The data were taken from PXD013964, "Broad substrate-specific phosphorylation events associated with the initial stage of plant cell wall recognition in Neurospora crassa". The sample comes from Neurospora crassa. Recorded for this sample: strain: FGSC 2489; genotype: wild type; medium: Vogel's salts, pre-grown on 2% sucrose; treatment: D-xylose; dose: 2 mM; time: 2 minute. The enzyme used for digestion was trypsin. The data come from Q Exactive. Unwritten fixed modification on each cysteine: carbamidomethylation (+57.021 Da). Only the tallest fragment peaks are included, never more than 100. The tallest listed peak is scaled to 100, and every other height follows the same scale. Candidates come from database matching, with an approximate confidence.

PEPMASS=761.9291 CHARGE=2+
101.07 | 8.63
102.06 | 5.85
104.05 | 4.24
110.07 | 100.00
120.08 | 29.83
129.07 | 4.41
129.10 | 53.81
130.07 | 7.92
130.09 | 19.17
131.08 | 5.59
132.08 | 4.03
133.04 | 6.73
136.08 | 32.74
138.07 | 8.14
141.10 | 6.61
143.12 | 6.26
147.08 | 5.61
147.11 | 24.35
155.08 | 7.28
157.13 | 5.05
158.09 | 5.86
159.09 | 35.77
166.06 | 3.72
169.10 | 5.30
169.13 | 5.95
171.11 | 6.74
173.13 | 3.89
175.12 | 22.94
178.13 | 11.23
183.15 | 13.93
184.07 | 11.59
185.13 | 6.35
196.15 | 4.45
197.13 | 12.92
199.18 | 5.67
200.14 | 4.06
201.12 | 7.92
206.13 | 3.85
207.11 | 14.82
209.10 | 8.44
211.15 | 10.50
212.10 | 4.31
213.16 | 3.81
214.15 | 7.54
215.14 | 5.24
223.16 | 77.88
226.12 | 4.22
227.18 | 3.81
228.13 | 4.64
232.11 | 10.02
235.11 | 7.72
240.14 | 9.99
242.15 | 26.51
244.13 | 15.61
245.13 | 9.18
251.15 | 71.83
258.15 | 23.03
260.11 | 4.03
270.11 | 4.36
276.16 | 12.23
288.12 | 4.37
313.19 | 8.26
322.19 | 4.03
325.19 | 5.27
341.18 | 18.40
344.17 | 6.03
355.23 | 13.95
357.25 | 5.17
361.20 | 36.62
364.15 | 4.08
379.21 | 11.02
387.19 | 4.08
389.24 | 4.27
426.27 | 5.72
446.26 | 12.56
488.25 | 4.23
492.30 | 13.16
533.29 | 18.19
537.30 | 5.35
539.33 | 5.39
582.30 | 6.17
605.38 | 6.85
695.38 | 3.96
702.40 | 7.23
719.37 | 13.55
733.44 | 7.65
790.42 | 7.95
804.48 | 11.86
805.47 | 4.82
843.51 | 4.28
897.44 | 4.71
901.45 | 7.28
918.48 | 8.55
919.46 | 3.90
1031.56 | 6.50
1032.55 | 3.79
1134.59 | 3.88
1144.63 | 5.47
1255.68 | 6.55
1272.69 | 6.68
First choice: HLQLLQAWSGIEK
Probability correct: 0.90
Elemental formula: C70H111N19O19 | Calculated mass: 1521.8304 Da | Precursor mass error: +8.7 ppm | Cleavages seen: 11 of 12 | Source protein: Acetyl-CoA carboxylase (NCU08535, Q7SBL5) | Species: Neurospora crassa | Measured neutral mass: 1521.844 Da
Peak labels: immonium Q at 101.07, immonium E at 102.06, immonium H at 110.07, y1-H2O at 129.10, y1-NH3 at 130.09, int GI-CO at 143.12, y1 at 147.11, immonium W at 159.09, int GI at 171.11, int LL-CO at 199.18, int LQ-CO at 214.15, a2 at 223.16, int LL at 227.18, int LQ at 242.15, b2 at 251.15, y2-H2O at 258.15, y2 at 276.16, int LQA at 313.19, int LQL at 355.23, b3-H2O at 361.20, b3 at 379.21, int SGIE at 387.19, y3 at 389.24, int LLQA at 426.27, y4 at 446.26, b4 at 492.30, y5 at 533.29, b5 at 605.38, y6 at 719.37, b6 at 733.44, y7 at 790.42, b7 at 804.48, y8-NH3 at 901.45, y8 at 918.48, y9 at 1031.56, y10 at 1144.63, y11-NH3 at 1255.68, y11 at 1272.69